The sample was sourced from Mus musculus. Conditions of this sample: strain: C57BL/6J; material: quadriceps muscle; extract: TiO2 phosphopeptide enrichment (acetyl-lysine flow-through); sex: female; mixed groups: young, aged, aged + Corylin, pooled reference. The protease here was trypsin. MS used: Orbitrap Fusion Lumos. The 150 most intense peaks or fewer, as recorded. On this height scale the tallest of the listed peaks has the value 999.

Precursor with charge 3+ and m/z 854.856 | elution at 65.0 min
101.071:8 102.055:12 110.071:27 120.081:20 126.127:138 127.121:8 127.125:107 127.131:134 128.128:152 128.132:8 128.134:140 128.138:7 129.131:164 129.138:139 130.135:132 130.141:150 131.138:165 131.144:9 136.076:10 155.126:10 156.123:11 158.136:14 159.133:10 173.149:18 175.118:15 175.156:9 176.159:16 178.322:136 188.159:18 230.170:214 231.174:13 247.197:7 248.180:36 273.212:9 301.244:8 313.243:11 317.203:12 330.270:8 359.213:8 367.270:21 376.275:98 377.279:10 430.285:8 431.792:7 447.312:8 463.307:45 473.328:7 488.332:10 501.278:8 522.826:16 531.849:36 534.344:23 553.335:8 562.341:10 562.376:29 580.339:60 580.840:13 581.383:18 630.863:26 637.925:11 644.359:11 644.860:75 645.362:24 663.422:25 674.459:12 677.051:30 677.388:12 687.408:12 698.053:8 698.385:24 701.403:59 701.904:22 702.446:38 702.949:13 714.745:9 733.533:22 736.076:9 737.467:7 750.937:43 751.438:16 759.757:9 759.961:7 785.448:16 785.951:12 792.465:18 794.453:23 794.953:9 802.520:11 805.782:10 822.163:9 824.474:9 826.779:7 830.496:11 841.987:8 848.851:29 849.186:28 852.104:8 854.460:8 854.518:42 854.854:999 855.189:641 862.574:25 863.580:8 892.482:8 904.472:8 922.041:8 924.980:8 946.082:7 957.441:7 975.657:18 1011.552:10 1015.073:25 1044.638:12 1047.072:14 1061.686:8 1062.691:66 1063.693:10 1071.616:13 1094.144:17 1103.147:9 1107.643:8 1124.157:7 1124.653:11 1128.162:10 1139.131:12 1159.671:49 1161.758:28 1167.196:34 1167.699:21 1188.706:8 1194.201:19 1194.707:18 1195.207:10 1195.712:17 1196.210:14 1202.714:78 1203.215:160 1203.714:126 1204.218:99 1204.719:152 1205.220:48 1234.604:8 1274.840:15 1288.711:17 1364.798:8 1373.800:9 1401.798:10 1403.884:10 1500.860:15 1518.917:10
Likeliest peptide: [TMT6plex]-SK[TMT6plex]QLEDELVSLQ[Deamidated]K[TMT6plex]K[TMT6plex] (prob. 99%)
Bond coverage: 13 of 13
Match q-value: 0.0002
Source protein: Tropomyosin alpha-1 chain (Tpm1, P58771)
Location: 36-49
Organism: Mus musculus
Residues the ladder does not order: none
Assigned peaks:
  854.854 parent 3+
  855.189 parent 3+ 13C
  230.170 intact tag
  131.138 tag reporter
  129.131 tag reporter
  128.128 tag reporter
  130.141 tag reporter
  128.134 tag reporter
  129.138 tag reporter
  126.127 tag reporter
  127.131 tag reporter
  130.135 tag reporter
  127.125 tag reporter
  376.275 y1
  644.860 b7 2+
  1062.691 y5
  580.339 b6 2+
  701.403 b8 2+
  1159.671 b6
  750.937 b9 2+
  702.446 y8 2+
  531.849 y5 2+
  848.851 parent-H2O 3+
  849.186 parent-H2O 3+ 13C
  1161.758 y6
  862.574 y3
  645.362 b7 2+ 13C
  794.453 b10 2+
  733.533 y2
  701.904 b8 2+ 13C
  367.270 y2 2+
  975.657 y4
  581.383 y6 2+
  1288.711 b7
  1094.144 b13 2+
  785.448 b10-H2O 2+
  522.826 b5 2+
  751.438 b9 2+ 13C
  1500.860 b9
  1274.840 y7
  702.949 y8 2+ 13C
  580.840 b6 2+ 13C
  231.174 intact tag 13C
  674.459 b2
  1044.638 b5
  317.203 b1
  785.951 b10-H2O 2+ 13C
  102.055 immonium E
  802.520 b3
  637.925 y7 2+
  1401.798 b8
  1063.693 y5 13C
  1518.917 y9
  488.332 y4 2+
  377.279 y1 13C
  1403.884 y8
  824.474 y10 2+
  1373.800 a8
  131.144 tag reporter
  794.953 b10 2+ 13C
  101.071 immonium Q
  863.580 y3 13C
  841.987 b11-H2O 2+
  128.132 tag reporter
  127.121 tag reporter
  759.961 y9 2+
  128.138 tag reporter
  431.792 y3 2+